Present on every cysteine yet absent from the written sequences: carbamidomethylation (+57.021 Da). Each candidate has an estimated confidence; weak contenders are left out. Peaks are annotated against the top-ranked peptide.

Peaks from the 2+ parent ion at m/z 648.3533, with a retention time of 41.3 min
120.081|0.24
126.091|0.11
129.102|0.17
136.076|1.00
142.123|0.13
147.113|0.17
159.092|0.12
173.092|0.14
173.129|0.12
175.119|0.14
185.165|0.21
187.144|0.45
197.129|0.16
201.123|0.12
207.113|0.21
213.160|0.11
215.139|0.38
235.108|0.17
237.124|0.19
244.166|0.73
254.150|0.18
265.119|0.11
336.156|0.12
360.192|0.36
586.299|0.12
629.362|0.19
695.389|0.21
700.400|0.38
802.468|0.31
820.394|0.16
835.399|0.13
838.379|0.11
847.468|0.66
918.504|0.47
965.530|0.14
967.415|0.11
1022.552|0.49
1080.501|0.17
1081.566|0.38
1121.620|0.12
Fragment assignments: y1 +K at 147.11; y2 +P at 244.17; y6 at 629.36; y7 +A at 700.40; y8 +F at 847.47; y9 +A at 918.50; y10 +Y at 1081.57; b2 +LT at 215.14; y1-H2O at 129.10; b2-H2O at 197.13; b3-H2O at 360.19; b8-NH3 at 835.40; a2 at 187.14; internal AT at 173.09; internal TV-CO at 173.13; internal TV at 201.12; internal YA-CO at 207.11; internal YA at 235.11; internal TY-CO at 237.12; internal TY at 265.12; internal TYA at 336.16; Imm-F at 120.08; Imm-Y at 136.08
Match: LTYAFANATVPK
Assignment confidence: 99%
Mods: none; Elemental formula: C61H94N14O17; Monoisotopic mass: 1294.6921 Da; Error: -0.1 ppm; Intensity explained: 71%; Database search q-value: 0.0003; Order taken from the database: L1-T2, N7-V10

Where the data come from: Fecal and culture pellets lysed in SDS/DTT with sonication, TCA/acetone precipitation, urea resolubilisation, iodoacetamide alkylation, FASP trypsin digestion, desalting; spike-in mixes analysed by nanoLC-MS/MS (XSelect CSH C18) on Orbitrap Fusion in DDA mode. Sample conditions: organism: mouse gut microbiome with Escherichia coli spike-in; material: feces peptides spiked with E. coli peptides; treatment: 13C-labeled E. coli peptide spike-in; dose: 2 atom% 13C. Peptides were generated by digestion with trypsin. MS2 spectra: HCD, acquired on Orbitrap Fusion.